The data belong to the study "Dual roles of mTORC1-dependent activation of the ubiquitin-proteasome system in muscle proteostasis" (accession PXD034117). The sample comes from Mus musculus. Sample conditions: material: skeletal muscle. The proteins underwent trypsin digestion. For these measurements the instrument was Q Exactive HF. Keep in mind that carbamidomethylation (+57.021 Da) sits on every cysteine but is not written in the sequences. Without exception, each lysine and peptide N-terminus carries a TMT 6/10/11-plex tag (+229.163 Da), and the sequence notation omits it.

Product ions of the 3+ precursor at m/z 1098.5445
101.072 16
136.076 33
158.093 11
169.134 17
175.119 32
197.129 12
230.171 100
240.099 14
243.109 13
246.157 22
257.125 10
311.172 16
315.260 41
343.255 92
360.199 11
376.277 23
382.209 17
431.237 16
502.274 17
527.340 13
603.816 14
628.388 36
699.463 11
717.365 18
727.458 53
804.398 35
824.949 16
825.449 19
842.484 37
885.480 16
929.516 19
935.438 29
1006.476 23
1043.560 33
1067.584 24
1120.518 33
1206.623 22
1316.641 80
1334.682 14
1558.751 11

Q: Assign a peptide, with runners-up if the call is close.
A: IPSTVDSNYQQSSVNQPVNAMSSQAANAR
Assignment confidence: very high, 99%
Close rivals: none

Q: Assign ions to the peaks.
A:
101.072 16 Q immonium
136.076 33 Y immonium
158.093 11 y1-NH3
169.134 17 internal PV-CO
175.119 32 y1
197.129 12 internal PV
230.171 100 tag ion
240.099 14 unknown
243.109 13 internal NQ
246.157 22 y2
257.125 10 internal QQ
311.172 16 internal PVN
315.260 41 a1
343.255 92 b1
360.199 11 y3
376.277 23 unknown
382.209 17 internal PVNA
431.237 16 y4
502.274 17 y5
527.340 13 b3
603.816 14 unknown
628.388 36 b4
699.463 11 a5
717.365 18 y7
727.458 53 b5
804.398 35 y8
824.949 16 unknown
825.449 19 unknown
842.484 37 b6
885.480 16 unknown
929.516 19 b7
935.438 29 y9
1006.476 23 y10
1043.560 33 b8
1067.584 24 unknown
1120.518 33 y11
1206.623 22 b9
1316.641 80 y13
1334.682 14 b10
1558.751 11 y15

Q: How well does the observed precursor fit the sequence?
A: Theory gives m/z 1098.5388; the error is then +5.2 ppm.

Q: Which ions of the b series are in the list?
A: b1, b3, b4, b5, b6, b7, b8, b9 and b10.